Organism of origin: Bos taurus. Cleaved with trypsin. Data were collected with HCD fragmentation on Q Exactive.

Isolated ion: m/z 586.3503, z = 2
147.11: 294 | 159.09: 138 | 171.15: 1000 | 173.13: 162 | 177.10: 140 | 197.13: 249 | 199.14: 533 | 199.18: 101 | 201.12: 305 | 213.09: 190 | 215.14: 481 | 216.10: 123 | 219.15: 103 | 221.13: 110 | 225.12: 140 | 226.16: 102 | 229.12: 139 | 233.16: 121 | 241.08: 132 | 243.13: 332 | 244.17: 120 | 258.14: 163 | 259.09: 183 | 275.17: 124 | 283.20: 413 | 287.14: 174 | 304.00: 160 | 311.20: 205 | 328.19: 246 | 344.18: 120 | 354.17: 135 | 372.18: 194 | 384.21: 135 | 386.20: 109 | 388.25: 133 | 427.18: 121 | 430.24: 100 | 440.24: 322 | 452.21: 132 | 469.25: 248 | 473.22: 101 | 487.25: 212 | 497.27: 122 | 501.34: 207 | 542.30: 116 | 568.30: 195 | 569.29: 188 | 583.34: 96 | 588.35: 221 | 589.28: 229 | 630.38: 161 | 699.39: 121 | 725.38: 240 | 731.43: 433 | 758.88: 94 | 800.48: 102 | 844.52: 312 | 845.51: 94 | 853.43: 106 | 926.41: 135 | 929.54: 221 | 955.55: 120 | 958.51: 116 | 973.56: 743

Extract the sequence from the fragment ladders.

The neutral mass is 1170.686 Da for the 2+ precursor at m/z 586.3503.

In the y series, reading runs from the C-terminus and begins at water plus a proton (19.018):
y1 147.11: +128.09 = K
y2 275.17: +128.06 = Q
y3 388.25: +113.08 = L/I
y4 501.34: +113.09 = L/I
y5 630.38: +129.04 = E
y6 731.43: +101.05 = T
y7 844.52: +113.09 = L/I
y8 973.56: +129.04 = E
Difference between MH+ and the last y ion: 198.13 = tentatively V + V

The b series is read from the N-terminus and starts from a proton (1.007):
b2 199.14: +198.13 = tentatively V + V
b3 328.19: +129.05 = E

The steps fix (198.13 Da)ELTELLQK, where a mass stands for residues that they leave open. I and L are not distinguished.

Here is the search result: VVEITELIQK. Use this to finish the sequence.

VV weighs 198.137, for the gap of 198.13.
Its calculated mass is 1170.686 Da, and the precursor gives 1170.686.

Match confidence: almost certain
Peaks accounted for: y1 at 147.11, y2 at 275.17, y3 at 388.25, y4 at 501.34, y5 at 630.38, y6 at 731.43, y7 at 844.52, y8 at 973.56, b2 at 199.14, b3 at 328.19, y2-NH3 at 258.14, y8-H2O at 955.55, a2 at 171.15, int(EITE) at 473.22